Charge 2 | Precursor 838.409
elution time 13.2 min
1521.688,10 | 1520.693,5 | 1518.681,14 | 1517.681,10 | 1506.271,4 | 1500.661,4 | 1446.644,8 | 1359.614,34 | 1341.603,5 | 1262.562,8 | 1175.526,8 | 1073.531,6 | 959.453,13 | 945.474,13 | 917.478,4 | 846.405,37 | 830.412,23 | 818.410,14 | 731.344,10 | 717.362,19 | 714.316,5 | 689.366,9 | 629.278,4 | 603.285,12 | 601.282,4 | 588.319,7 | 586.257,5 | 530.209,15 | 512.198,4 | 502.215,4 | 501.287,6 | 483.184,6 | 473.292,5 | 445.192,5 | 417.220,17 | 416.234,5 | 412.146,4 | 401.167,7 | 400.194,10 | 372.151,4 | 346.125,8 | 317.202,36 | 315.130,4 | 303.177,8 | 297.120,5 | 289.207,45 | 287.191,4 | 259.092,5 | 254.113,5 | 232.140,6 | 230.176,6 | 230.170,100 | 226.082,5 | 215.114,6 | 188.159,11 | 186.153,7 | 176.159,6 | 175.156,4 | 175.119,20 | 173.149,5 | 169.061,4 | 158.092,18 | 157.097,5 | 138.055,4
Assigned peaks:
  158.09 y1-NH3
  175.12 y1
  215.11 y2-NH3
  230.17 cleaved tag
  232.14 y2
  259.09 int. EE
  289.21 a1
  297.12 int. QGE-H2O
  303.18 y3
  315.13 int. QGE
  317.20 b1
  346.13 int. SEE
  372.15 int. GENA
  400.19 y4-NH3
  401.17 int. PSSE
  417.22 y4
  445.19 int. SEEV
  473.29 a3
  501.29 b3
  530.21 int. PSSEE
  586.26 y6-NH3
  588.32 b4
  603.29 y6
  629.28 int. PSSEEV
  689.37 a5
  714.32 y7-NH3
  717.36 b5
  731.34 y7
  818.41 a6
  830.41 y8
  846.41 b6
  917.48 a7
  945.47 b7
  959.45 y9
  1073.53 b8
  1175.53 y11
  1262.56 y12
  1341.60 y13-H2O
  1359.61 y13
Sequence: [+229.1629]-SPSSEEVQGENAGR (0.99)
Chemical formula: C64[13C]4H111N20[15N]O28
Calculated mass: 1674.8012 Da
Intensity explained: 79%
Bonds covered: 12 of 13
From protein: 1-phosphatidylinositol 4,5-bisphosphate phosphodiesterase beta-1 (Plcb1, P10687)
Protein positions: 1197-1210
Species: Rattus norvegicus
Neutral mass: 1674.803 Da

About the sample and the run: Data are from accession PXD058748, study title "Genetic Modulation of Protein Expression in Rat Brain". organism=Rattus norvegicus. Recorded for this sample: material: whole brain. Digest: trypsin. These are HCD spectra acquired on Orbitrap Fusion.